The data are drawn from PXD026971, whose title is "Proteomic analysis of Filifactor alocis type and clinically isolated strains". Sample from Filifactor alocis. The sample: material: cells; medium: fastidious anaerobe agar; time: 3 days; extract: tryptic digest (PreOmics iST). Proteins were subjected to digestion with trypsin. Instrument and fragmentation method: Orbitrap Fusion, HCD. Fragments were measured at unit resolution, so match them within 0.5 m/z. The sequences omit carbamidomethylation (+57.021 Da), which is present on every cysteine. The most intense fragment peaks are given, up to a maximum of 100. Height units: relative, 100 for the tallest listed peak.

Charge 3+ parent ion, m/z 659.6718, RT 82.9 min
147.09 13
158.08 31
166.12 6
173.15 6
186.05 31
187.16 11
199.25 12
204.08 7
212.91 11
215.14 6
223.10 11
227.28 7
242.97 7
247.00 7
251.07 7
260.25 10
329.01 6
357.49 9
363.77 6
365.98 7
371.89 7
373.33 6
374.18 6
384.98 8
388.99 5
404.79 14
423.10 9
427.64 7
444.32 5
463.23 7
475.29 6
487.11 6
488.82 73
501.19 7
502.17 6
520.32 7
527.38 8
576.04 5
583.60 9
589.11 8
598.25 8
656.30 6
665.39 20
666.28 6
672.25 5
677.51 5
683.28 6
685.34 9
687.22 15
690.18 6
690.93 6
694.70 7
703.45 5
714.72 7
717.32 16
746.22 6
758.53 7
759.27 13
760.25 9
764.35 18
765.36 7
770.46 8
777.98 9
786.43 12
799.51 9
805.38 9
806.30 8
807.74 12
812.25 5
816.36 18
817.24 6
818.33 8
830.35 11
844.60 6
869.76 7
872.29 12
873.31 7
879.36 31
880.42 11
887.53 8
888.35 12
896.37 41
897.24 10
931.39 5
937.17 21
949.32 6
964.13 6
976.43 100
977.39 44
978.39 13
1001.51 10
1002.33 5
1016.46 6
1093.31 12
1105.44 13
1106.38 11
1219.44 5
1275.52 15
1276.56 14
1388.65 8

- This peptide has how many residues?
  Number of residues: 17.

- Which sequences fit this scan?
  {"NACDKLGLEPDVYELLK": 0.99}

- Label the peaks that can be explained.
  976.43 (y8) | 488.82 (y8^2+) | 977.39 (y8 isotope) | 896.37 (y15^2+) | 186.05 (b2) | 879.36 (y7) | 158.08 (a2) | 665.39 (y5) | 816.36 (y14^2+) | 764.35 (y6) | 1275.52 (y11) | 1276.56 (y11 isotope) | 759.27 (b7) | 147.09 (y1) | 1105.44 (y9) | 872.29 (b8) | 1106.38 (y9 isotope) | 880.42 (y7 isotope) | 1001.51 (b9) | 760.25 (b7 isotope) | 887.53 (y15-H2O^2+) | 598.25 (b11-H2O^2+ or y15^3+) | 1388.65 (y12) | 589.11 (b5) | 873.31 (b8 isotope) | 427.64 (b8-H2O^2+) | 765.36 (y6 isotope) | 501.19 (b9^2+) | 694.70 (y12^2+) | 373.33 (y3) | 329.01 (b3-NH3) | 666.28 (y5 isotope) | 1002.33 (b9 isotope)

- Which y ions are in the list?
  y1, y3, y5, y6, y7, y8, y9, y11, y12, y14 and y15.

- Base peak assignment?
  What appears at m/z 976.43 is y8, namely the last 8 residues (PDVYELLK), charge 1+.